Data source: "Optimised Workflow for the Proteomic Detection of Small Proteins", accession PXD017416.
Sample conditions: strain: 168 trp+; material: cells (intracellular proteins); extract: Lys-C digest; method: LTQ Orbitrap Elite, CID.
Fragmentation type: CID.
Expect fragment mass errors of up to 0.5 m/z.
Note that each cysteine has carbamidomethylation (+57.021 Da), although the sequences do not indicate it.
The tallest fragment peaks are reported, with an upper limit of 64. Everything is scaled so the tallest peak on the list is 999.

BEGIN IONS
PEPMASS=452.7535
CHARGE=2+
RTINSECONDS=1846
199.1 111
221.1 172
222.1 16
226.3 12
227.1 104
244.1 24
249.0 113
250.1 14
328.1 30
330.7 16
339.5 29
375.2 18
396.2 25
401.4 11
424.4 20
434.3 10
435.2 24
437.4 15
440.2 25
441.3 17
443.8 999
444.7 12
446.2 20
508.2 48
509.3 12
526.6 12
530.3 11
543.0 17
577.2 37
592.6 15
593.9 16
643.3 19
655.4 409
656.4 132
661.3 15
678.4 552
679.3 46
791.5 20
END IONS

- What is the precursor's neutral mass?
  903.492 Da, from (m/z − 1.00728) × 2.

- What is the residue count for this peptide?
  Residues: 8.

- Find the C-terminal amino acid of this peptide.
  Lysine [K].

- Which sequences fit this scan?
  LLTMAMPK (99%)

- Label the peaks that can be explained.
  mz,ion
199.1,a2
227.1,b2
244.1,y2
328.1,b3
339.5,y6++
396.2,y7++
443.8,precursor-H2O++
577.2,y5
678.4,y6
679.3,y6 isotope

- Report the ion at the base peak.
  m/z 443.8 is labelled precursor-H2O++, which refers to the whole peptide after loss of water.

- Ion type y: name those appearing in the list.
  y2, y5, y6 and y7.